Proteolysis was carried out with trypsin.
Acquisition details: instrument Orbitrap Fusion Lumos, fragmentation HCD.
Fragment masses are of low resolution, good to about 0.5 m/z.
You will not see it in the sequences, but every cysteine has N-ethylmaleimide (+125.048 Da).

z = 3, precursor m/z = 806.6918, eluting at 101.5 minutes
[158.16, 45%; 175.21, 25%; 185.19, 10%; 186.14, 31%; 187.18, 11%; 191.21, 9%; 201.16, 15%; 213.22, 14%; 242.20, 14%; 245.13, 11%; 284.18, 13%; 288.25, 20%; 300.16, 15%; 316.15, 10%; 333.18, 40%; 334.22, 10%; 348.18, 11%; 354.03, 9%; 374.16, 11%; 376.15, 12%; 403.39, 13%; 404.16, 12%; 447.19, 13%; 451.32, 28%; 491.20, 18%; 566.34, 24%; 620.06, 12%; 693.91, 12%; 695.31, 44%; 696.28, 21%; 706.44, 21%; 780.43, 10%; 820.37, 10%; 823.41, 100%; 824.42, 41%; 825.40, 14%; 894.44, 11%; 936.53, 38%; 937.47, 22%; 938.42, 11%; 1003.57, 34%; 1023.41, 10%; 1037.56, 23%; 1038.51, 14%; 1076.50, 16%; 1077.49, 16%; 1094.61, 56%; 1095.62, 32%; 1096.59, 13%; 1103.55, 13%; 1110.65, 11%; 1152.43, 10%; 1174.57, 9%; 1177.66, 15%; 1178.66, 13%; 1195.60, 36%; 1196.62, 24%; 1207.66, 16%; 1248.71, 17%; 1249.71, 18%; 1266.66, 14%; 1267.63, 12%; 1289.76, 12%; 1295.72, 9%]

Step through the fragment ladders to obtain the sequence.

Precursor record: m/z 806.6918 | charge 3+ | neutral mass 2417.054 Da.

y series, reading in from the C-terminus, initial value water plus a proton (19.018):
y1 175.21: +156.19 = R
y2 288.25: +113.04 = L/I
y3 451.32: +163.07 = Y
y4 566.34: +115.02 = D
y5 695.31: +128.97 = E
y6 823.41: +128.10 = K/Q
y7 936.53: +113.12 = L/I
y8 1037.56: +101.03 = T
y9 1094.61: +57.05 = G
y10 1195.60: +100.99 = T
y11 1266.66: +71.06 = A
Whole peptide (MH+) minus the last y ion: 1151.40 = an unread stretch

Beginning at a proton (1.007), read the b ions from the N-terminus:
b2 186.14: +185.13 = a gap that may be A + N, or G + K/Q (this step gives no order)
b3 333.18: +147.04 = F
b? 1023.41: +690.23 = an unread stretch
b? 1152.43: +129.02 = E

Together the steps give [185.13 Da]F[690.23 Da]EATGTL(K/Q)EDYLR, with each open stretch written as its mass. I and L are not distinguished.

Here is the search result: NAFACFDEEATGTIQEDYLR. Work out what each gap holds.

- NA: calculated 185.080, observed 185.13
- AC(+125.05)FDE: calculated 690.232, observed 690.23
Peptide mass: 2417.048 Da (calculated).

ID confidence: 99%
Identified fragments:
* 158.16 = a2
* 175.21 = y1
* 186.14 = b2
* 288.25 = y2
* 316.15 = b3-NH3
* 333.18 = b3
* 348.18 = y5^2
* 451.32 = y3
* 566.34 = y4
* 695.31 = y5
* 696.28 = y5 iso1
* 820.37 = y14^2
* 823.41 = y6
* 824.42 = y6 iso1
* 936.53 = y7
* 937.47 = y7 iso1
* 1023.41 = b8
* 1037.56 = y8
* 1038.51 = y8 iso1
* 1094.61 = y9
* 1095.62 = y9 iso1
* 1152.43 = b9
* 1177.66 = y10-H2O
* 1178.66 = y10-H2O iso1
* 1195.60 = y10
* 1196.62 = y10 iso1
* 1266.66 = y11
* 1267.63 = y11 iso1